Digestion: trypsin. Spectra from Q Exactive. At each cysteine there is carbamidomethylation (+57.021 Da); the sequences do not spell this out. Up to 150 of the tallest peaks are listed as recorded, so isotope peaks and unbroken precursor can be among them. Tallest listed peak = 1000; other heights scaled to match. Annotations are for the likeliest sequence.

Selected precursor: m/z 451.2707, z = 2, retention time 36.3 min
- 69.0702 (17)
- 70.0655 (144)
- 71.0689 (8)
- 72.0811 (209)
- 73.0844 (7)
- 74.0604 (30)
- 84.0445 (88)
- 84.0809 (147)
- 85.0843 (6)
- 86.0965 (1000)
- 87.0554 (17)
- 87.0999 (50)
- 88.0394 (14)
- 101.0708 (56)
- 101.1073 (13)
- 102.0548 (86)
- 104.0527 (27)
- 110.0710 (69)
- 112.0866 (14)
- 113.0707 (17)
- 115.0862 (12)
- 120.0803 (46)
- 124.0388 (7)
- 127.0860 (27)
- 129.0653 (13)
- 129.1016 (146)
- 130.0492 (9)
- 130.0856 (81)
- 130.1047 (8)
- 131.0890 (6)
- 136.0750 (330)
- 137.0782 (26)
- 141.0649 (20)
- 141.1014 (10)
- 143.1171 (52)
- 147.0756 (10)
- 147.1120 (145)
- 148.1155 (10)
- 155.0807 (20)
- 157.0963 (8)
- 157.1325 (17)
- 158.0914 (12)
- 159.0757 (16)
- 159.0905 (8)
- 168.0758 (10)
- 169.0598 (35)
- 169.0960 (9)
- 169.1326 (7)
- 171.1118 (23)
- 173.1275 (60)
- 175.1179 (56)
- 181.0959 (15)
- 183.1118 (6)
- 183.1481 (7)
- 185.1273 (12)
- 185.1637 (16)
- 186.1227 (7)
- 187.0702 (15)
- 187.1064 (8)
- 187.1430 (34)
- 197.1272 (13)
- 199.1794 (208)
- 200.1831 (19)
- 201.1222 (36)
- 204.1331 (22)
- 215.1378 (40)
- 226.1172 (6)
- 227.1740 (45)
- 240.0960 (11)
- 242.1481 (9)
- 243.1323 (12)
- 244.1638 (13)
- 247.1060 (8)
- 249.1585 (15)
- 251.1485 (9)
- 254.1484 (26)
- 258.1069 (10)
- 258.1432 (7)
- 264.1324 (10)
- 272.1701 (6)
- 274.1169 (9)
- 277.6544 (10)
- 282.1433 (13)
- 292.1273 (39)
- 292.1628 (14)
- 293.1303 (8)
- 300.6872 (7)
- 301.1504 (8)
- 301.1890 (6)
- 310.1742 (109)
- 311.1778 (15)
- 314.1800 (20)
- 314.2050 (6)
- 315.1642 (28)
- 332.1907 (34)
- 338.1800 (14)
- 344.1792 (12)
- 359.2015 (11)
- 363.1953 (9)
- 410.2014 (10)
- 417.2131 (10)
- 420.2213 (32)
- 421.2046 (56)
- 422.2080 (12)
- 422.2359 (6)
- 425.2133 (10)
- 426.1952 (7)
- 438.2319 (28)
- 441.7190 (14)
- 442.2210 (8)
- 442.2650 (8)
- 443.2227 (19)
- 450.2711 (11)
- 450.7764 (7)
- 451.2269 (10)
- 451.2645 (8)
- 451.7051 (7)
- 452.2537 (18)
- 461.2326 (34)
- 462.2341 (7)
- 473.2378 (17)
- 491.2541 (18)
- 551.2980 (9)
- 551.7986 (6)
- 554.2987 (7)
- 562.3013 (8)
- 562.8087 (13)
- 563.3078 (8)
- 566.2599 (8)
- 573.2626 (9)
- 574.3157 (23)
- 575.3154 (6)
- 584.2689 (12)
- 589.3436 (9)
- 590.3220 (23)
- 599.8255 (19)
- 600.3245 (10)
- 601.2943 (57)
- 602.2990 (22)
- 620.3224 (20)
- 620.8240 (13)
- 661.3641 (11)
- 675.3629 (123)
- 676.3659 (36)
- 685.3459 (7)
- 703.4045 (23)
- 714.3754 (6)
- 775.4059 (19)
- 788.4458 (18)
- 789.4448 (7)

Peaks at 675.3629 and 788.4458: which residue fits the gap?
The gap amounts to 113.0829; the matching residue is leucine or isoleucine (L/I) at residue mass 113.0841.

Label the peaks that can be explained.
147.1120 y1 +K | 204.1331 y2 +G | 332.1907 y3 +Q | 461.2326 y4 +E | 574.3157 y5 +L | 675.3629 y6 +T | 788.4458 y7 +I | 227.1740 b2 +II | 129.1016 y1-H2O | 130.0856 y1-NH3 | 186.1227 y2-H2O | 187.1064 y2-NH3 | 314.1800 y3-H2O | 315.1642 y3-NH3 | 443.2227 y4-H2O | 199.1794 a2 | 442.2650 prec-H2O++ | 344.1792 int(TLE) | 74.0604 imm(T) | 84.0445 imm(E-H2O) | 84.0809 imm(K-NH3) | 86.0965 imm(L/I) | 101.0708 imm(Q) | 101.1073 imm(K) | 102.0548 imm(E) | 85.0843 imm(K-NH3) isotope | 87.0999 imm(L/I) isotope | 130.1047 y1-H2O isotope | 131.0890 y1-NH3 isotope | 148.1155 y1 isotope | 200.1831 a2 isotope | 462.2341 y4 isotope | 575.3154 y5 isotope | 676.3659 y6 isotope | 789.4448 y7 isotope

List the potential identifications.
* IITLEQGK - 0.99